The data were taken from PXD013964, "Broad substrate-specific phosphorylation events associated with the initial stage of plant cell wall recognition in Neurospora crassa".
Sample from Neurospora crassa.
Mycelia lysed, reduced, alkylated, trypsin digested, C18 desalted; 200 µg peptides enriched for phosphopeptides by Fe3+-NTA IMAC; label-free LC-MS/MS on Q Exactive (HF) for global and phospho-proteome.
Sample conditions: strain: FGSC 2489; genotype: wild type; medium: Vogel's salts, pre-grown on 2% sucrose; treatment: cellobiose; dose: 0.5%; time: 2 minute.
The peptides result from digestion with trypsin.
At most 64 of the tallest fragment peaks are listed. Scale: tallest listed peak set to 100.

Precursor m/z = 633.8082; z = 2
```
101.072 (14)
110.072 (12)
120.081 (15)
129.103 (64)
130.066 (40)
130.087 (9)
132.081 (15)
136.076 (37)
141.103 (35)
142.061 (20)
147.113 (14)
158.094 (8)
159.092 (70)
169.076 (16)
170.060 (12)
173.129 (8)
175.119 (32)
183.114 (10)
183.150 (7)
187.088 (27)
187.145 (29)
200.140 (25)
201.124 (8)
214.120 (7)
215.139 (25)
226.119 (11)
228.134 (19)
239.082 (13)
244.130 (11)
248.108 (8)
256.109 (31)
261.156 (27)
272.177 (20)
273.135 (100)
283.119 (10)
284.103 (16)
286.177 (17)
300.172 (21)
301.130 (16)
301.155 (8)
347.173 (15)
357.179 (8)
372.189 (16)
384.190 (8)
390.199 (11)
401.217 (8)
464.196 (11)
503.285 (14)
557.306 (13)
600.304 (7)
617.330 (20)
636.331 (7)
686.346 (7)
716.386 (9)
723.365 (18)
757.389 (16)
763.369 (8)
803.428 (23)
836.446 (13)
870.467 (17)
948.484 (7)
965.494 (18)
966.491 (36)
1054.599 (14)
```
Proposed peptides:
* NWYSVNLENK: 0.99
Elemental formula: C57H83N15O18
Calculated mass: 1265.6041 Da
Precursor mass error: -1.7 ppm
Explained intensity: 43%
Bond coverage: 7 of 9
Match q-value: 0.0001
Measured neutral mass: 1265.602 Da
Order not fixed by the main ion series: N1-W2, S4-V5
Peak identities: 129.10 y1-H2O, 130.09 y1-NH3, 136.08 imm. Y, 147.11 y1, 159.09 imm. W, 244.13 y2-NH3, 261.16 y2, 273.14 a2, 283.12 b2-H2O, 284.10 b2-NH3, 301.13 b2, 357.18 internal NLE, 372.19 y3-H2O, 390.20 y3, 464.20 b3, 503.29 y4, 600.30 y5-NH3, 617.33 y5, 803.43 y7, 948.48 y8-H2O, 966.49 y8